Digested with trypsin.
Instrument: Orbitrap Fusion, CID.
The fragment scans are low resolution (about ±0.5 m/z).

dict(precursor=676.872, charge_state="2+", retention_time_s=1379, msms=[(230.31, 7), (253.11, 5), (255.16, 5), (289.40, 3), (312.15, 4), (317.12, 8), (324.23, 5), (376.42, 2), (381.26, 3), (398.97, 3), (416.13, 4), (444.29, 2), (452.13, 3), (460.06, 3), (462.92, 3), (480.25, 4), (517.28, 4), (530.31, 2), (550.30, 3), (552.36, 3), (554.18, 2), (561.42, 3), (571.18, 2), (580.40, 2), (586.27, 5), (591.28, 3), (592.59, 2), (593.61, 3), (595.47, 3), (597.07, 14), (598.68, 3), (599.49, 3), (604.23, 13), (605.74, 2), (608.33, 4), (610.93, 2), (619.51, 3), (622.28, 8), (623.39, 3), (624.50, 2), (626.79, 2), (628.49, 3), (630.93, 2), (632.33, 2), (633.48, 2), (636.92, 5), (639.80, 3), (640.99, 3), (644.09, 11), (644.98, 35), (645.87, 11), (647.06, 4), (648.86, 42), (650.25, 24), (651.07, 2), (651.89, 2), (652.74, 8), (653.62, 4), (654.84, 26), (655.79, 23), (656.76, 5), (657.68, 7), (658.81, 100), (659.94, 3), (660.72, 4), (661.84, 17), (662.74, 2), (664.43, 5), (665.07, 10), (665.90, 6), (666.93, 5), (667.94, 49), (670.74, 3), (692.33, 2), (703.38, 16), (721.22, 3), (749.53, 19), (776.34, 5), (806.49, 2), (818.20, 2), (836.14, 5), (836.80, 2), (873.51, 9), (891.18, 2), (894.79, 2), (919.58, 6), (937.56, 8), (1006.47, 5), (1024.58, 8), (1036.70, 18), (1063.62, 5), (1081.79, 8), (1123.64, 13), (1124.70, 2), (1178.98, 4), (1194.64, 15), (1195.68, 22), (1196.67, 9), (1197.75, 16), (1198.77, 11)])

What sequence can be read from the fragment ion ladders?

Neutral precursor mass: 1351.729 Da, from m/z 676.872 at charge 2+.

The y series is read from the C-terminus and starts from water plus a proton (19.018):
y? 416.13: +397.11 = a stretch of undetermined residues
y? 517.28: +101.15 = T
y? 604.23: +86.95 = S
y? 703.38: +99.15 = V
y? 873.51: +170.13 = possibly A + V, or G + L/I (order not shown)
y? 1036.70: +163.19 = Y
Mass difference, last y ion to MH+: 316.04 = S with the terminal +229.16

We read the b series from the N-terminus, starting from a proton (1.007):
b1 317.12: +316.11 = S with the terminal +229.16
b2 480.25: +163.13 = Y
b? 650.25: +170.00 = possibly A + V, or G + L/I (order not shown)
b? 749.53: +99.28 = V
b? 937.56: +188.03 = possibly G + M, or S + T (order not shown)
b? 1024.58: +87.02 = S
Last b ion to MH+ minus water: 310.15 = possibly F + Y, or M(+15.99) + Y (order not shown)

That gives [+229.1629]-SY[170.00 Da]VSTS[310.15 Da]; these steps do not settle the rest.

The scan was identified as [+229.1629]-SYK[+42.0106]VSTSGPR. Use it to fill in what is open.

Gap 170.00 -> K[+42.0106] (170.106)
Gap 310.15 -> GPR (310.175)
Whole peptide: calculated 1351.730 Da, measured 1351.729.

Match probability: 0.99
Annotation: 667.94 [p-H2O²⁺] | 650.25 [b3] | 749.53 [b4] | 1036.70 [y9] | 703.38 [y7] | 604.23 [y6] | 873.51 [y8] | 317.12 [b1] | 622.28 [a3] | 937.56 [b6] | 1024.58 [b7] | 919.58 [b6-H2O] | 255.16 [y2-NH3] | 586.27 [y6-H2O] | 1006.47 [b7-H2O] | 1063.62 [b8-H2O] | 312.15 [y3-NH3] | 480.25 [b2] | 416.13 [y4] | 517.28 [y5] | 632.33 [b3-H2O] | 651.07 [b3 13C]